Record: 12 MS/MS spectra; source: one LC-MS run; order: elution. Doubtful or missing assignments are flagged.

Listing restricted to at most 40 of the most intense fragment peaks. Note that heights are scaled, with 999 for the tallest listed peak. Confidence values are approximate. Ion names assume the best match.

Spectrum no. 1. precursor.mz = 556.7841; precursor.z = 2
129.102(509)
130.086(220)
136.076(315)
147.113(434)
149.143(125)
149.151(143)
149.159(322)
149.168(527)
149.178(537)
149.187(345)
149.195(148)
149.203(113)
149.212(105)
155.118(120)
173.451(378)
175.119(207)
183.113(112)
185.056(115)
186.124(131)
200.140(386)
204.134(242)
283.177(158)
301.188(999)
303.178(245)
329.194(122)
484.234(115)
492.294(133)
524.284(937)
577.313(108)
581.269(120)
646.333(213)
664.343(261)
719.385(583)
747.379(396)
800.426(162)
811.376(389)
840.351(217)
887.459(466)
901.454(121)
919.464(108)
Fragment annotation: 147.11 -> y1+ +K | 204.13 -> y2+ +G | 301.19 -> y3+ +P | 577.31 -> b5+ | 664.34 -> b6+ +S | 811.38 -> b7+ +M[Oxidation] | 129.10 -> y1-H2O+ | 130.09 -> y1-NH3+ | 186.12 -> y2-H2O+ | 283.18 -> y3-H2O+ | 646.33 -> b6-H2O+ | 747.38 -> b7-CH4SO+ | 901.45 -> b9-CH4SO+ | 524.28 -> precursor-CH4SO++ | 136.08 -> imm Y
Candidates, best first:
  RTYVGSM[Oxidation]PGK at M+1 (confidence 0.99)
Modified residues: oxidation on M7; Calculated monoisotopic mass: 1110.5492 Da; Intensity explained: 48%; Residues whose order the peaks leave open: R1-G5

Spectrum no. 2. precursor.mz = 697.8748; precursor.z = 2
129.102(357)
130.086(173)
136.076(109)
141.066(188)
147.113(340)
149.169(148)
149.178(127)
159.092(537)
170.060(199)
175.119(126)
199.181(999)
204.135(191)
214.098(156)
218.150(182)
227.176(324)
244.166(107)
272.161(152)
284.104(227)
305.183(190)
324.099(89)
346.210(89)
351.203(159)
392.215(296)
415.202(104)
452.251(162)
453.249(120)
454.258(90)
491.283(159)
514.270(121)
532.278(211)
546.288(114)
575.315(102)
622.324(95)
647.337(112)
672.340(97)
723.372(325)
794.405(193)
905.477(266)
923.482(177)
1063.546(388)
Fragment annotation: 147.11 -> y1+ +K | 218.15 -> y2+ +A | 305.18 -> y3+ +S | 392.22 -> y4+ +S | 491.28 -> y5+ +V | 622.32 -> y6+ +M | 723.37 -> y7+ +T | 923.48 -> y9+ +SI | 129.10 -> y1-H2O+ | 130.09 -> y1-NH3+ | 905.48 -> y9-H2O+
Candidates, best first:
  [Carbamidomethyl]-LLGMSITMVSSAK (confidence 0.40)
  LLGM[Carbamidomethyl]SITMVSSAK (confidence 0.20)

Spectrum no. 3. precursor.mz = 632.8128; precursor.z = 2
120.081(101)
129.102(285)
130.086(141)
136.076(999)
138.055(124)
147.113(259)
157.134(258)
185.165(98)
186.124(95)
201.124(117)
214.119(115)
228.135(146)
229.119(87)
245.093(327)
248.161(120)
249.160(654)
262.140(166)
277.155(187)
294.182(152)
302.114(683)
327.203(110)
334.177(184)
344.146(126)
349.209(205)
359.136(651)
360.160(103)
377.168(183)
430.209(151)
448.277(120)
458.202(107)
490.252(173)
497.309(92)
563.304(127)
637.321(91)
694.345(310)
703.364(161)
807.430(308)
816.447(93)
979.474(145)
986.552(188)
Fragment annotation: 147.11 -> y1+ +K | 248.16 -> y2+ +T | 349.21 -> y3+ +T | 448.28 -> y4+ +V | 563.30 -> y5+ +D | 694.35 -> y6+ +M | 807.43 -> y7+ +I | 245.09 -> b2+ +FN[Ammonia-loss] | 302.11 -> b3+ +G | 359.14 -> b4+ +G | 458.20 -> b5+ +V | 129.10 -> y1-H2O+ | 130.09 -> y1-NH3+ | 430.21 -> a5+ | 214.12 -> internal-GGV | 327.20 -> internal-GGVI | 360.16 -> internal-IMD | 120.08 -> imm F
Candidates, best first:
  FN[Ammonia-loss]GGVIMDVTTK (confidence 0.75)

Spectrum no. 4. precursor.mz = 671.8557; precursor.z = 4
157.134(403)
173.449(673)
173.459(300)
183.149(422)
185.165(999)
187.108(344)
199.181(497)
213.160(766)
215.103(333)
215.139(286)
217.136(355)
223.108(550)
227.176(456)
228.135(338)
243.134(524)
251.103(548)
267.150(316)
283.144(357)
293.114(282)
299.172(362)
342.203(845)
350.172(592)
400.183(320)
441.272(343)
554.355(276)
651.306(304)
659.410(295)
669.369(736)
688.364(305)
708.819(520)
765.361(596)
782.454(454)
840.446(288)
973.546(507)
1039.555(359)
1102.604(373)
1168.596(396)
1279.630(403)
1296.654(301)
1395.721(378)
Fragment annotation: 669.37 -> y7+ | 782.45 -> y8+ +L | 1039.56 -> y10+ +EQ | 1168.60 -> y11+ +E | 1296.65 -> y12+ +Q | 1395.72 -> y13+ +V | 213.16 -> b2+ +VL | 342.20 -> b3+ +E | 441.27 -> b4+ +V | 554.36 -> b5+ +L | 840.45 -> b8+ +GND | 1279.63 -> y12-NH3+ | 185.17 -> a2+ | 299.17 -> internal-QLG | 350.17 -> internal-VSY | 400.18 -> internal-LGND
Candidates, best first:
  VLEVLGNDVSYVVQEEQLGTGHAVK at M+1 (confidence 0.90)
Modified residues: none; Calculated monoisotopic mass: 2682.3865 Da; Intensity explained: 44%; Residues whose order the peaks leave open: V1-L2, G6-D8, V9-V12, E16-Q17, G19-K25

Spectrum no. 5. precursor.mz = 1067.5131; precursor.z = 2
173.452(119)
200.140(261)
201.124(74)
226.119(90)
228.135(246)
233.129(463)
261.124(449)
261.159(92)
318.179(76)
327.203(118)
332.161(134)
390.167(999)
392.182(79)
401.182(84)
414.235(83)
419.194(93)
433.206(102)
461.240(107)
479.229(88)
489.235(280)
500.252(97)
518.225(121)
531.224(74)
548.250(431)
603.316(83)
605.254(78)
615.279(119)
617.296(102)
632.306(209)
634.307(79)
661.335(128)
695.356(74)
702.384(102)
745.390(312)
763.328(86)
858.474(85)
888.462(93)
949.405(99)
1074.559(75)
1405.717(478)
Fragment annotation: 261.16 -> y2+ +NK | 318.18 -> y3+ +G | 433.21 -> y4+ +D | 605.25 -> y6+ +GN[Deamidated] | 763.33 -> y8+ +SA | 949.41 -> y9+ +W | 228.14 -> b2+ +NL | 327.20 -> b3+ +V | 200.14 -> a2+
Candidates, best first:
  NLVQNEGGLFIWSAGN[Deamidated]DGNK (confidence 0.85)
Modified residues: deamidation on N16; Calculated monoisotopic mass: 2133.0127 Da; Intensity explained: 17%; Residues whose order the peaks leave open: N1-L2, Q4-I11, S13-A14, G15-N16, N19-K20

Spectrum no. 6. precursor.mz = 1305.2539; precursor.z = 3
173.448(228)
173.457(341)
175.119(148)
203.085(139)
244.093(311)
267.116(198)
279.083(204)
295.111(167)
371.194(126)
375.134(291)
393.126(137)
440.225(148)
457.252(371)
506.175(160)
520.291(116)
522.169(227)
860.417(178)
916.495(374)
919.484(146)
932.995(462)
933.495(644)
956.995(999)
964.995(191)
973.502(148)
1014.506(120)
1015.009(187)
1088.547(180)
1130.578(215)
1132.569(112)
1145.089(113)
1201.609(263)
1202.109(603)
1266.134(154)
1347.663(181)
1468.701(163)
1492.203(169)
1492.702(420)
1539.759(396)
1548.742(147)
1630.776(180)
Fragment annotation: 175.12 -> y1+ +R | 457.25 -> y4+ +PQG | 919.48 -> y8+ | 1130.58 -> y10+ +PN | 957.00 -> y18++ | 1014.51 -> y19++ +N[Deamidated] | 1201.61 -> y23++ | 1266.13 -> y24++ +E | 1347.66 -> y25++ +Y | 1492.20 -> y27++ +C[Carbamidomethyl]E | 1548.74 -> y28++ +L | 279.08 -> b2+ +M[Oxidation]M | 393.13 -> b3+ +N | 522.17 -> b4+ +E | 440.23 -> y4-NH3+ | 244.09 -> internal-NE | 267.12 -> internal-MY-CO | 295.11 -> internal-MY | 371.19 -> internal-QLE | 375.13 -> internal-MNE | 506.18 -> internal-MNEM | 1015.01 -> y19++ iso1 | 1202.11 -> y23++ iso1 | 1492.70 -> y27++ iso1
Candidates, best first:
  M[Oxidation]MNEMYLC[Carbamidomethyl]EYEGGLFN[Deamidated]GGAAQLERPNAFLMPQGR at M+2 (confidence 0.90)
Modified residues: oxidation on M1, carbamidomethylation on C8 and deamidation on N16; Calculated monoisotopic mass: 3910.7245 Da; Intensity explained: 61%; Residues whose order the peaks leave open: M1-M2, M5-Y6, C8-E9, G12-F15, G17-R24, P25-N26, A27-M30, P31-G33

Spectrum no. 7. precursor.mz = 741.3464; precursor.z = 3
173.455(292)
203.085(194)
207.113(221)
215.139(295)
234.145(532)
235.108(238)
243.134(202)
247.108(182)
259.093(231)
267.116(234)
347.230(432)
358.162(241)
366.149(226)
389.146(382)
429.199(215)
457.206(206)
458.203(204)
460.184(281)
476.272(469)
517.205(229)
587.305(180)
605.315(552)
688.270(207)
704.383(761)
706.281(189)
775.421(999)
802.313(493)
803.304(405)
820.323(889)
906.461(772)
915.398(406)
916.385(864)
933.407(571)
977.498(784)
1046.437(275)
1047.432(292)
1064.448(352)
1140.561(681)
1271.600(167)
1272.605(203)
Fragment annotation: 234.15 -> y2+ +SK | 347.23 -> y3+ +L | 476.27 -> y4+ +E | 605.32 -> y5+ +E | 704.38 -> y6+ +V | 775.42 -> y7+ +A | 906.46 -> y8+ +M | 977.50 -> y9+ +A | 1140.56 -> y10+ +Y | 706.28 -> b8+ | 820.32 -> b9+ +N | 933.41 -> b10+ +L | 587.31 -> y5-H2O+ | 389.15 -> b4-NH3+ | 460.18 -> b5-NH3+ | 517.21 -> b6-NH3+ | 688.27 -> b8-H2O+ | 802.31 -> b9-H2O+ | 803.30 -> b9-NH3+ | 915.40 -> b10-H2O+ | 916.39 -> b10-NH3+ | 203.09 -> internal-AM | 207.11 -> internal-YA-CO | 215.14 -> internal-EL-CO | 235.11 -> internal-YA | 243.13 -> internal-EL | 259.09 -> internal-EE | 358.16 -> internal-VEE | 366.15 -> internal-YAM | 429.20 -> internal-AVEE
Candidates, best first:
  QYGGAGGDNLM[Oxidation]YAMAVEELSK at M+2 (confidence 0.90)
Modified residues: oxidation on M11; Calculated monoisotopic mass: 2218.9875 Da; Intensity explained: 85%; Residues whose order the peaks leave open: Q1-D8, S20-K21

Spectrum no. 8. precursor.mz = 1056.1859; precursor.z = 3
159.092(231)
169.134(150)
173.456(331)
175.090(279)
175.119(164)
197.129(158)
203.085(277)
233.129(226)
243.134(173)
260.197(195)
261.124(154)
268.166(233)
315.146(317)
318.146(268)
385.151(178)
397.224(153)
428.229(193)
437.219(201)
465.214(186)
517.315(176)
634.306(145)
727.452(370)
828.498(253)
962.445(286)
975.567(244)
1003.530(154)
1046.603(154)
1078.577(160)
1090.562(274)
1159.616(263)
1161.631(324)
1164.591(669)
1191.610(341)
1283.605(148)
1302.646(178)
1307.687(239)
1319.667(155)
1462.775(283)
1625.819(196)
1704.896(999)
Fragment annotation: 260.20 -> y2+ +IK | 1003.53 -> y9+ | 1090.56 -> y10+ +S | 1191.61 -> y11+ +T | 1319.67 -> y12+ +Q | 1283.61 -> b11+ | 1302.65 -> y12-NH3+
Candidates, best first:
  FVKDEMEGSIFPYGFVQTSAELDDTVIK at M+1 (confidence 0.60)

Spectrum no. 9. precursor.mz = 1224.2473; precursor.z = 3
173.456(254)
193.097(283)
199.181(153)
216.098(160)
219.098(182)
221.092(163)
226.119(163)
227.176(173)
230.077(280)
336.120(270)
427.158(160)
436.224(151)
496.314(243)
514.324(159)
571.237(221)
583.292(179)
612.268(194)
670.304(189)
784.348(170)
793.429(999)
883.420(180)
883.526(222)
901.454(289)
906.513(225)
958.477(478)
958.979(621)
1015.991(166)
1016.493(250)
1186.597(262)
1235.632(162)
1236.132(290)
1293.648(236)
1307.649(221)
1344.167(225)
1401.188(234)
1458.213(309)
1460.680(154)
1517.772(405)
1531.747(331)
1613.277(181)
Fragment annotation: 901.45 -> y7+ | 1016.49 -> y8+ +D | 1460.68 -> y12+ | 958.48 -> y15++ +WLR | 1015.99 -> y16++ +D | 1186.60 -> y19++ +N[Deamidated]LI | 1236.13 -> y20++ +V | 1293.65 -> y21++ +D | 1344.17 -> y22++ +T | 1401.19 -> y23++ +N | 1458.21 -> y24++ +N | 1531.75 -> y25++ +F | 1613.28 -> y26++ +Y | 230.08 -> b2+ +DN | 427.16 -> b4-H2O+ | 958.98 -> y15++ iso1
Candidates, best first:
  DNSQYFNNTDVN[Deamidated]LIDWLRPYSPDEHEAFIR at M+1 (confidence 0.90)
Modified residues: deamidation on N12; Calculated monoisotopic mass: 3668.6808 Da; Intensity explained: 44%; Residues whose order the peaks leave open: D1-N2, S3-Q4, N12-I14, W16-R18, P19-P22, E24-R30

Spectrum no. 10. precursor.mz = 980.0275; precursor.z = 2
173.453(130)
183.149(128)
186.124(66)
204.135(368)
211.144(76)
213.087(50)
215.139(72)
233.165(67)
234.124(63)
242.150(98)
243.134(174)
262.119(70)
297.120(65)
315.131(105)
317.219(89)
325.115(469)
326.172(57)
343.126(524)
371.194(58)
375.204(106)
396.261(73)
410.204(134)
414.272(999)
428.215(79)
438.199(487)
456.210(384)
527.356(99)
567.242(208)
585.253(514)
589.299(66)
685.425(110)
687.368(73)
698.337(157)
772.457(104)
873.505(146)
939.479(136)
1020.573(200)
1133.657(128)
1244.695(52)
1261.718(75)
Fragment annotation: 204.14 -> y2+ +GK | 317.22 -> y3+ +I | 414.27 -> y4+ +P | 527.36 -> y5+ +L | 685.43 -> y7+ +GT | 772.46 -> y8+ +S | 873.51 -> y9+ +T | 1020.57 -> y10+ +F | 1133.66 -> y11+ +L | 1261.72 -> y12+ +Q | 343.13 -> b4+ | 456.21 -> b5+ +L | 585.25 -> b6+ +E | 698.34 -> b7+ +L | 939.48 -> b9+ +QL | 186.12 -> y2-H2O+ | 396.26 -> y4-H2O+ | 1244.70 -> y12-NH3+ | 325.12 -> b4-H2O+ | 438.20 -> b5-H2O+ | 567.24 -> b6-H2O+ | 315.13 -> a4+ | 428.22 -> a5+ | 183.15 -> internal-LP-CO | 211.14 -> internal-LP | 215.14 -> internal-TL | 242.15 -> internal-LQ | 243.13 -> internal-LE | 371.19 -> internal-ELQ
Candidates, best first:
  SN[Ammonia-loss]GTLELQLFTSGTLPIGK (confidence 0.70)

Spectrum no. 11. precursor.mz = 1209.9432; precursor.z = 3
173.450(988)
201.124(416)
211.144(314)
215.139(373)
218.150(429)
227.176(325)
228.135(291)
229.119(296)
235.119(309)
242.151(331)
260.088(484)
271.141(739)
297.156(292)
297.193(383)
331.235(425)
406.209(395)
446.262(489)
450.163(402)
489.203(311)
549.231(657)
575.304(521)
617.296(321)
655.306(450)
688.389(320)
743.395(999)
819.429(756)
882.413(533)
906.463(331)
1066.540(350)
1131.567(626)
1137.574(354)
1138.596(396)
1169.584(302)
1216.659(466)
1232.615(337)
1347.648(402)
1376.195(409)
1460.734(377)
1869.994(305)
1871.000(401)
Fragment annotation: 218.15 -> y2+ +AK | 331.24 -> y3+ +L | 446.26 -> y4+ +D | 575.30 -> y5+ +E | 688.39 -> y6+ +I | 819.43 -> y7+ +M | 1216.66 -> y11+ | 1460.73 -> y13+ +ED | 1869.99 -> y17+ | 271.14 -> b3+ +VGN | 549.23 -> b5+ +YD | 201.12 -> y2-NH3+ | 297.19 -> internal-PAK | 450.16 -> internal-GNYD | 489.20 -> internal-MIED | 1871.00 -> y17+ iso1
Candidates, best first:
  VGNYDITLLQC[Carbamidomethyl]TSQYPAKLEDANLVMIEDLAK at M+2 (confidence 0.45)
  VGNYDITLLQ[Deamidated]C[Carbamidomethyl]TSQYPAKLEDANLVMIEDLAK at M+1 (confidence 0.25)
  VGNYDITLLQC[Carbamidomethyl]TSQ[Deamidated]YPAKLEDANLVMIEDLAK at M+1 (confidence 0.20)

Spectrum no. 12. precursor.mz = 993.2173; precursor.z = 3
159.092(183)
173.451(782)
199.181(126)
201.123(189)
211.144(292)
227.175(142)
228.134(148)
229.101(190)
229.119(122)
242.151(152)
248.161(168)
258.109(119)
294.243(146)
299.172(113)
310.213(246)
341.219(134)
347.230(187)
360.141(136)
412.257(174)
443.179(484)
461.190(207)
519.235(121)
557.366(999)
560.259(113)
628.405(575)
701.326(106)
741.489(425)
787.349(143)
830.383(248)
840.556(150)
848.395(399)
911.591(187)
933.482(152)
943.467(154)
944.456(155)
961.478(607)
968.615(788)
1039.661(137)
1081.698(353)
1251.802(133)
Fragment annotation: 248.16 -> y2+ +TK | 347.23 -> y3+ +V | 557.37 -> y5+ +PL | 628.41 -> y6+ +A | 741.49 -> y7+ +I | 840.56 -> y8+ +V | 911.59 -> y9+ +A | 968.62 -> y10+ +G | 1081.70 -> y11+ +I | 1251.80 -> y13+ +GI | 519.24 -> b4+ | 848.40 -> b7+ +ESL | 961.48 -> b8+ +I | 830.38 -> b7-H2O+ | 943.47 -> b8-H2O+ | 944.46 -> b8-NH3+ | 933.48 -> a8+ | 199.18 -> internal-LI-CO | 201.12 -> internal-SL | 211.14 -> internal-IP | 227.18 -> internal-LI | 228.13 -> internal-GAV | 242.15 -> internal-IGA | 258.11 -> internal-QE | 310.21 -> internal-PLV | 341.22 -> internal-GIIG | 159.09 -> imm W
Candidates, best first:
  FGWQESLIPM[Oxidation]MTVSTGIIGAVIAPLVTK at M+2 (confidence 0.45)
  FGWQESLIPMM[Oxidation]TVSTGIIGAVIAPLVTK at M+2 (confidence 0.45)

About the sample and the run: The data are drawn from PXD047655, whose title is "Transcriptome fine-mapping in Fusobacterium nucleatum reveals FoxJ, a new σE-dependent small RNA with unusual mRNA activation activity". Taxonomy: Fusobacterium nucleatum subsp. nucleatum ATCC 23726. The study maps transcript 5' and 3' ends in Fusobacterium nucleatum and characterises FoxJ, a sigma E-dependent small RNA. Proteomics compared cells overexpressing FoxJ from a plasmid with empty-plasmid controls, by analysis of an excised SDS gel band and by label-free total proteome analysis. Gel band excision with in-gel trypsin digestion, or reduction/alkylation, acetone precipitation, Lys-C/trypsin digestion of total protein; nanoLC-MS/MS on Orbitrap Fusion ETD with EASY-nLC 1000; MaxQuant label-free quantification. The sample: strain: ATCC 23726; material: cells; genome: NZ_CP028109.1. The proteins underwent trypsin digestion. Measured on Orbitrap Fusion (HCD).